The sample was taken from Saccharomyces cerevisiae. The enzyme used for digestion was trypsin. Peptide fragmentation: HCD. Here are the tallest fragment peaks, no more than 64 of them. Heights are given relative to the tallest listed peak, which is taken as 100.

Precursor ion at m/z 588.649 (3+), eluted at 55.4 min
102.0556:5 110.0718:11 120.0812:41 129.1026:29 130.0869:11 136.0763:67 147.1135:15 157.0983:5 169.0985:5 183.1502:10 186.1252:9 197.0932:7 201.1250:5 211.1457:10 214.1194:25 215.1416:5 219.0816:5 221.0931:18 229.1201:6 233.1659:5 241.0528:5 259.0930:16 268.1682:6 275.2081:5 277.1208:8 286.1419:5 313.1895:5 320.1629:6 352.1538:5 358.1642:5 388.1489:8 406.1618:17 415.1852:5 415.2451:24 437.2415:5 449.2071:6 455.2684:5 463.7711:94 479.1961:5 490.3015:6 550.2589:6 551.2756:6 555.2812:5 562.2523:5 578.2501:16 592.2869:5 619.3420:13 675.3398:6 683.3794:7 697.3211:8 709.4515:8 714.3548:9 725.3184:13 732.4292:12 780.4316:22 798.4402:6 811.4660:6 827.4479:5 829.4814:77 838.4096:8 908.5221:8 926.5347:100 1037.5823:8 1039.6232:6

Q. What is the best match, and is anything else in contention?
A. YGVEEFLPPIENTKK
How sure: confident

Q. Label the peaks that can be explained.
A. 147.1135 = y1; 275.2081 = y2; 490.3015 = y4; 619.3420 = y5; 732.4292 = y6; 829.4814 = y7; 415.2451 = y7²⁺; 926.5347 = y8; 463.7711 = y8²⁺; 1039.6232 = y9; 221.0931 = b2; 320.1629 = b3; 449.2071 = b4; 578.2501 = b5; 725.3184 = b6; 838.4096 = b7; 129.1026 = y1-H2O; 130.0869 = y1-NH3; 811.4660 = y7-H2O; 908.5221 = y8-H2O; 697.3211 = a6; 157.0983 = internal GV; 183.1502 = internal LP-CO; 201.1250 = internal VE-CO; 211.1457 = internal LP; 229.1201 = internal VE; 259.0930 = internal EE; 277.1208 = internal EF; 286.1419 = internal GVE; 358.1642 = internal VEE; 406.1618 = internal EEF; 415.1852 = internal GVEE; 437.2415 = internal PPIE; 455.2684 = internal FLPP; 555.2812 = internal PIENT; 683.3794 = internal PIENTK; 102.0556 = imm E; 120.0812 = imm F; 136.0763 = imm Y

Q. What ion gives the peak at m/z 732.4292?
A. m/z: 732.4292 | Ion: y6 | Description: the last 6 residues (IENTKK), charge 1+

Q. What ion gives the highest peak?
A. m/z 926.5347, ion y8, the last 8 residues (PPIENTKK), charge 1+.